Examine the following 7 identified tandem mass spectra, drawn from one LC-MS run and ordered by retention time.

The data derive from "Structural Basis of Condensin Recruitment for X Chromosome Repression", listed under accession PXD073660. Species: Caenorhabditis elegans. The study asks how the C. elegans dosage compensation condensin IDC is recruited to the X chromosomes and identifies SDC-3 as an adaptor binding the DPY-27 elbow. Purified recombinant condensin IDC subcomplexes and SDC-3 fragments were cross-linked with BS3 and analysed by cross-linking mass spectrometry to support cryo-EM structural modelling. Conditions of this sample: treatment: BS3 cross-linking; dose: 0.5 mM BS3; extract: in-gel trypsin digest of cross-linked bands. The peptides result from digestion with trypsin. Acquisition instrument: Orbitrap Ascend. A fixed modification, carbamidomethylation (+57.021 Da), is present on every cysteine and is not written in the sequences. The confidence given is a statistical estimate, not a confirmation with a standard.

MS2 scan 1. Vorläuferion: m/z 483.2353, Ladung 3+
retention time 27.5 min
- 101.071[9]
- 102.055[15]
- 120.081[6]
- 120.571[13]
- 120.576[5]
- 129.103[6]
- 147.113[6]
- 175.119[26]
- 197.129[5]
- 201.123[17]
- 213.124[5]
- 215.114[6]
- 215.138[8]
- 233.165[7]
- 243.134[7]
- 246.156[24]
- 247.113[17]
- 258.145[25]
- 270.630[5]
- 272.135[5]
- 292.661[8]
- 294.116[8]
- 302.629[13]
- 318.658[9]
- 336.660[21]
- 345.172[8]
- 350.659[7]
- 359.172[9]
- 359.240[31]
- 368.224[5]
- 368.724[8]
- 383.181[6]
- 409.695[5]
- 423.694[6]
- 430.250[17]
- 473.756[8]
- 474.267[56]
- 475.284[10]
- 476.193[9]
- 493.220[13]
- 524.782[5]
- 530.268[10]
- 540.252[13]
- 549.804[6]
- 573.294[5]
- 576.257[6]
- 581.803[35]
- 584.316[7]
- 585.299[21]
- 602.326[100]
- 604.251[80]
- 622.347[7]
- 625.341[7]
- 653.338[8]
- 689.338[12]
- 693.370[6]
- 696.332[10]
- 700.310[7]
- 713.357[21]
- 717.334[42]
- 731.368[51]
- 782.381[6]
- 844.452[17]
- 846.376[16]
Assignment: DRM(ox)GQLEQDIAR
Confidence: 99%
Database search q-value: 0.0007
Protein: Chromosome condensation protein dpy-27 (dpy-27, P48996)
Observed mass: 1446.684 Da
Peak identities:
- y1+, 175.119
- y2+, 246.156
- y3+, 359.240
- y4+, 474.267
- y5+, 602.326
- y6+, 731.368
- y7+, 844.452
- b2+, 272.135
- b4+, 476.193
- b5+, 604.251
- b5++, 302.629
- b6+, 717.334
- b6++, 359.172
- b7+, 846.376
- b7++, 423.694
- y5-H2O+, 584.316
- y5-NH3+, 585.299
- y5-H2O++, 292.661
- y6-H2O+, 713.357
- b5-CH4SO+, 540.252
- b5-NH3++, 294.116
- b6-CH4SO+, 653.338
- b6-NH3+, 700.310
- b6-NH3++, 350.659
- b7-CH4SO+, 782.381
- a5+, 576.257
- a6+, 689.338
- internal LE-CO, 215.138
- internal LE, 243.134
- imm Q, 101.071
- imm E, 102.055

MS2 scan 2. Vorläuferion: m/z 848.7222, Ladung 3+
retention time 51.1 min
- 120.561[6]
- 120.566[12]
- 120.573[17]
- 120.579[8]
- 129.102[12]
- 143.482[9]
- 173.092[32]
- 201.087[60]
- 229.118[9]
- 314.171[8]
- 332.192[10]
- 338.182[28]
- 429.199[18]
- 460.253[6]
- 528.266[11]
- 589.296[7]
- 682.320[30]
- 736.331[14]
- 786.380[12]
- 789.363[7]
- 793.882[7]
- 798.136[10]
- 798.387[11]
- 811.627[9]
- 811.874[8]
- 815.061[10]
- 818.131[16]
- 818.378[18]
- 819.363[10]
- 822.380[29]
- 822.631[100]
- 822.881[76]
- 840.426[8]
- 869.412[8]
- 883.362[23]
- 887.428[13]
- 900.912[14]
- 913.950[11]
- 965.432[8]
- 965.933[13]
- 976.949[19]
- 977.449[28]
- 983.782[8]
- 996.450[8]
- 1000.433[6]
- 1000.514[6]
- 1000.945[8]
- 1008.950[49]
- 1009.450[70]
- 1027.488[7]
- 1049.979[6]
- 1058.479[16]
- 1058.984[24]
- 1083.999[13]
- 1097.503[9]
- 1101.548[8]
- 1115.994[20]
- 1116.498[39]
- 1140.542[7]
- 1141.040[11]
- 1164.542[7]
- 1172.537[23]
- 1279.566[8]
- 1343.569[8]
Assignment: AELDVSESELKDMTIM(ox)M(ox)EQGQK
Confidence: 99%
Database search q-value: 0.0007
Protein: Chromosome condensation protein dpy-27 (dpy-27, P48996)
Observed mass: 2543.145 Da
Peak identities:
- y3+, 332.192
- y4+, 460.253
- y5+, 589.296
- y6+, 736.331
- y7+, 883.362
- y8+, 996.450
- y9+, 1097.503
- y11+, 1343.569
- y15++, 900.912
- y16++, 965.432
- y17++, 1008.950
- y18++, 1058.479
- y19++, 1115.994
- y20++, 1172.537
- b2+, 201.087
- b3+, 314.171
- b4+, 429.199
- b5+, 528.266
- y1-H2O+, 129.102
- y7-CH4SO+, 819.363
- y10-CH4SO+, 1164.542
- y11-CH4SO+, 1279.566
- y17-CH4SO++, 976.949
- y17-NH3++, 1000.433
- y18-NH3++, 1049.979
- y19-CH4SO++, 1083.999
- y20-CH4SO++, 1140.542
- b15-NH3++, 822.881
- a2+, 173.092
- internal LD, 229.118
- y16++ iso1, 965.933
- y17-CH4SO++ iso1, 977.449
- y17++ iso1, 1009.450
- y18++ iso1, 1058.984
- y19++ iso1, 1116.498
- y20-CH4SO++ iso1, 1141.040

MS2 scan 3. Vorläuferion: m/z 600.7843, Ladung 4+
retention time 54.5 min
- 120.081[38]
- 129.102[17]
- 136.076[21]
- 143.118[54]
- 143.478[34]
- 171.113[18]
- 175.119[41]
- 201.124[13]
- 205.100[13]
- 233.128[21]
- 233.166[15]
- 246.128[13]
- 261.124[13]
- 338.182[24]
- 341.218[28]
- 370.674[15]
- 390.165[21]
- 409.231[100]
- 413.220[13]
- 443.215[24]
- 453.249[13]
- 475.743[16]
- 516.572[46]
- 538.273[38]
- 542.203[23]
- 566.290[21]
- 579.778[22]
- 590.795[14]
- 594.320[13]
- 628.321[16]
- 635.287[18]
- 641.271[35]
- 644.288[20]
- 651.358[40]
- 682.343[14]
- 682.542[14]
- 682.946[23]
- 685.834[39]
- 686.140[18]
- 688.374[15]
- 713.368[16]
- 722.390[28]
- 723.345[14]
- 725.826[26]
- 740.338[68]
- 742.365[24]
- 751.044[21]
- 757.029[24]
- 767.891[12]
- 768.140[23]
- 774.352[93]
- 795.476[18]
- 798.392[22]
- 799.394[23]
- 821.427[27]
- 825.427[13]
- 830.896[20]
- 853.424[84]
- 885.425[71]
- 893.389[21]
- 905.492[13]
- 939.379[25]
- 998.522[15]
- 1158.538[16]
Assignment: MTDGHVVLPYECISM(ox)IEPHR
Confidence: 99%
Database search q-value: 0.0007
Protein: Chromosome condensation protein dpy-27 (dpy-27, P48996)
Observed mass: 2399.108 Da
Peak identities:
- y1+, 175.119
- y3+, 409.231
- y4+, 538.273
- y5+, 651.358
- y6+, 798.392
- y7+, 885.425
- y7++, 443.215
- y9+, 1158.538
- y9++, 579.778
- y10++, 644.288
- y11++, 725.826
- y12++, 774.352
- y12+++, 516.572
- y13++, 830.896
- y18+++, 723.345
- y19+++, 757.029
- b5+, 542.203
- b6+, 641.271
- b7+, 740.338
- b7++, 370.674
- b8+, 853.424
- b9++, 475.743
- y4-NH3++, 261.124
- y7-CH4SO+, 821.427
- y10-H2O++, 635.287
- a2+, 205.100
- a8+, 825.427
- internal IS, 201.124
- internal PYE, 390.165
- imm Y, 136.076

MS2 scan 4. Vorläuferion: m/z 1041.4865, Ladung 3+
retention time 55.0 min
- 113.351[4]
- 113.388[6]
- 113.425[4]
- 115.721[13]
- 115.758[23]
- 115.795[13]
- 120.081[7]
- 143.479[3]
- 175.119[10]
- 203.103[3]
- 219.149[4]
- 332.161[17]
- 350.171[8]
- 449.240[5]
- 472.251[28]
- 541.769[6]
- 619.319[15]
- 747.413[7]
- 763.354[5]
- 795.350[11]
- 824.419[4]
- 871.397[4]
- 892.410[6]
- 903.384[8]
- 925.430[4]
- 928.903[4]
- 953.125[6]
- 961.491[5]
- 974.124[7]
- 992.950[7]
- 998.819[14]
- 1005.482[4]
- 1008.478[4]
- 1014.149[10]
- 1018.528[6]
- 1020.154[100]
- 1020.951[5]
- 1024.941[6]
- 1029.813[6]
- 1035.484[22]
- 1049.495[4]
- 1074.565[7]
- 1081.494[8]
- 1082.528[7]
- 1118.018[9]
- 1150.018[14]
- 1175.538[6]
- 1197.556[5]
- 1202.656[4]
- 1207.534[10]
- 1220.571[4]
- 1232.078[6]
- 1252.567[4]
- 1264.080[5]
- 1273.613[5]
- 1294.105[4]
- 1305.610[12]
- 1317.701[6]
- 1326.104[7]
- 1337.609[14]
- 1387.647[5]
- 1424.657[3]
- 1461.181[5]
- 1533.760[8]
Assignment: TTFVFLDHLKDTDTSGM(ox)DSTM(ox)KFPAER
Confidence: 99%
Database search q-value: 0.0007
Protein: Chromosome condensation protein dpy-27 (dpy-27, P48996)
Observed mass: 3121.438 Da
Peak identities:
- y1+, 175.119
- y4+, 472.251
- y5+, 619.319
- y6+, 747.413
- y9+, 1082.528
- y9++, 541.769
- y10+, 1197.556
- y14++, 795.350
- y16++, 903.384
- y18++, 1024.941
- y19++, 1081.494
- y20++, 1150.018
- y21++, 1207.534
- y22++, 1264.080
- y23++, 1337.609
- y25+++, 974.124
- b2+, 203.103
- b3+, 350.171
- b4+, 449.240
- b7+, 824.419
- b9+, 1074.565
- b10+, 1202.656
- b13+, 1533.760
- b22++, 1252.567
- b23++, 1326.104
- y9-CH4SO+, 1018.528
- y13-CH4SO+, 1424.657
- y14-CH4SO++, 763.354
- y18-CH4SO++, 992.950
- y19-CH4SO++, 1049.495
- y20-CH4SO++, 1118.018
- y21-CH4SO++, 1175.538
- y22-CH4SO++, 1232.078
- y23-CH4SO++, 1305.610
- b3-H2O+, 332.161
- prec-CH4SO+++, 1020.154
- prec-H2O+++, 1035.484
- imm F, 120.081

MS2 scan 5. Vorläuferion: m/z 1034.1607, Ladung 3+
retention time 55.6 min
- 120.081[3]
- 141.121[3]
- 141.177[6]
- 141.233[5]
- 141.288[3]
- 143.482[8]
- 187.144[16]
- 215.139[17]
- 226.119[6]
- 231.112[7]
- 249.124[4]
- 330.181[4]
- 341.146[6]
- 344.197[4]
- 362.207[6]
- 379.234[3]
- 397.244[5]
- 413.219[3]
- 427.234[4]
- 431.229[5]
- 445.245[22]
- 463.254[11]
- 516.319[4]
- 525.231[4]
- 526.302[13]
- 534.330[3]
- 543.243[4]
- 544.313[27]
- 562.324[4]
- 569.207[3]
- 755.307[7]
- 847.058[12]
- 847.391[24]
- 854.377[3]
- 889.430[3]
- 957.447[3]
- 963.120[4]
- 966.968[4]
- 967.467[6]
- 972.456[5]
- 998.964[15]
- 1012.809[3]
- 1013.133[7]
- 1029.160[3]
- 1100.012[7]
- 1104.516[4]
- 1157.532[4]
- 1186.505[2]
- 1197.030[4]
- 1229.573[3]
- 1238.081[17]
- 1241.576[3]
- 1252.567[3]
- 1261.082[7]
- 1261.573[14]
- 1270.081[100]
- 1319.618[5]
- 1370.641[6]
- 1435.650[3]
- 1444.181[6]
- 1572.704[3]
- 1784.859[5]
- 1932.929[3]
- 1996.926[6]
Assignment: TIFTVPQDTTPGATSNDLHHLVSVM(ox)CDK
Confidence: 90%
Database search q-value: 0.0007
Protein: Condensin complex subunit 1 (dpy-28, Q9U2M1)
Observed mass: 3099.460 Da
Peak identities:
- y4+, 569.207
- y6+, 755.307
- y7+, 854.377
- y8+, 967.467
- y9+, 1104.516
- y10+, 1241.576
- y18++, 998.964
- y20++, 1100.012
- y21++, 1157.532
- y23++, 1270.081
- y24++, 1319.618
- b2+, 215.139
- b3+, 362.207
- b4+, 463.254
- b5+, 562.324
- y18-CH4SO+, 1932.929
- y18-CH4SO++, 966.968
- y23-CH4SO++, 1238.081
- y23-H2O++, 1261.082
- y23-NH3++, 1261.573
- b3-H2O+, 344.197
- b4-H2O+, 445.245
- b5-H2O+, 544.313
- a2+, 187.144
- a5+, 534.330
- internal PQ, 226.119
- internal FT-H2O, 231.112
- internal FT, 249.124
- internal PQD, 341.146
- internal PQDTT, 543.243
- imm F, 120.081

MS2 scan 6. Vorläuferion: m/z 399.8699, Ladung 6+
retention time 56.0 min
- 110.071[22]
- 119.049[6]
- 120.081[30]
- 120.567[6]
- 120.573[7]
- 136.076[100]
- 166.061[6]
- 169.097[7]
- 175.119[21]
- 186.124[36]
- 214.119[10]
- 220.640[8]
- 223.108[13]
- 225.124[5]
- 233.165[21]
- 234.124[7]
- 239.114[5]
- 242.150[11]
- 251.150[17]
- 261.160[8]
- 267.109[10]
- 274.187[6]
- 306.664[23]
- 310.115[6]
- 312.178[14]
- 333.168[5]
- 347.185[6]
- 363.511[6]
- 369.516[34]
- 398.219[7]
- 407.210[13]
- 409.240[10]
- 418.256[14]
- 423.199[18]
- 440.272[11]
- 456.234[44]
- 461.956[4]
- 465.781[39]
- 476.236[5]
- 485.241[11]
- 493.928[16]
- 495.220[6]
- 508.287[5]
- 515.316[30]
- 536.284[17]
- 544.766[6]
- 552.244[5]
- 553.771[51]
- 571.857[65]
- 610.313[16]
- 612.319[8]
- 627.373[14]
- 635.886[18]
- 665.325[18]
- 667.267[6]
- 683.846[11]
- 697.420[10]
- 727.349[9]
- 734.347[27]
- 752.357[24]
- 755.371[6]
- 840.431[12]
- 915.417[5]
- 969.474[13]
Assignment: IHGDLESYIFLHELDGDKHR
Confidence: 99%
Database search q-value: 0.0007
Protein: Condensin complex subunit capg-1 (capg-1, G5EFJ4)
Observed mass: 2393.176 Da
Peak identities:
- y1+, 175.119
- y2+, 312.178
- y3+, 440.272
- y3++, 220.640
- y5+, 612.319
- y5++, 306.664
- y6+, 727.349
- y7+, 840.431
- y8+, 969.474
- y8++, 485.241
- y9++, 553.771
- y9+++, 369.516
- y10++, 610.313
- y10+++, 407.210
- y11++, 683.846
- y11+++, 456.234
- y12+++, 493.928
- b2+, 251.150
- b4+, 423.199
- b5+, 536.284
- b6+, 665.325
- b6++, 333.168
- b7+, 752.357
- b8+, 915.417
- y8-H2O++, 476.236
- y9-H2O++, 544.766
- b7-H2O+, 734.347
- a5+, 508.287
- internal IF-CO, 233.165
- internal HE-CO, 239.114
- internal IF, 261.160
- internal HE, 267.109
- internal HGD, 310.115
- internal FLH, 398.219
- internal HELD, 495.220
- imm H, 110.071
- imm F, 120.081
- imm Y, 136.076

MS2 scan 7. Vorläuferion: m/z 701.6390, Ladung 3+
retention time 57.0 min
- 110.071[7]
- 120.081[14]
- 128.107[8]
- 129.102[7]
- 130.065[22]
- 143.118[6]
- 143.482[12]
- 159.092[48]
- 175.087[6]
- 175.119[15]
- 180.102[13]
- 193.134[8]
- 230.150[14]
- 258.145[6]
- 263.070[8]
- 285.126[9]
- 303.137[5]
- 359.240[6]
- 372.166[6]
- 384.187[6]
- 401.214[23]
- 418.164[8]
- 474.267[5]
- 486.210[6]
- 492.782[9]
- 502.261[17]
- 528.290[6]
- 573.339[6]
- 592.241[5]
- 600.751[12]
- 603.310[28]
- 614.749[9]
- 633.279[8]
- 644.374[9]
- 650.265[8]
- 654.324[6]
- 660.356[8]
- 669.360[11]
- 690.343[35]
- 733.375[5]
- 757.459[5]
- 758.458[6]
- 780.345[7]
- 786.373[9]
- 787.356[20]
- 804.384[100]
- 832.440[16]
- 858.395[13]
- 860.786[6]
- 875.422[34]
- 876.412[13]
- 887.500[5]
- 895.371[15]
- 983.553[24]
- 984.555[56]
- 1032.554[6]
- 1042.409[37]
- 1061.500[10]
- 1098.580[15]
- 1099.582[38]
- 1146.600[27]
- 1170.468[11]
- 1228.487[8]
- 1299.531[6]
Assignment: SFHNFFDM(ox)WANSTTPER
Confidence: 99%
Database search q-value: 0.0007
Protein: Condensin complex subunit capg-1 (capg-1, G5EFJ4)
Observed mass: 2101.895 Da
Peak identities:
- y1+, 175.119
- y3+, 401.214
- y4+, 502.261
- y5+, 603.310
- y6+, 690.343
- y7+, 804.384
- y8+, 875.422
- y9+, 1061.500
- b3+, 372.166
- b4+, 486.210
- b5+, 633.279
- b6+, 780.345
- b7+, 895.371
- b8+, 1042.409
- b9+, 1228.487
- b9++, 614.749
- b10+, 1299.531
- b10++, 650.265
- y3-NH3+, 384.187
- y7-H2O+, 786.373
- y7-NH3+, 787.356
- y8-NH3+, 858.395
- internal DM(ox), 263.070
- imm H, 110.071
- imm F, 120.081
- imm W, 159.092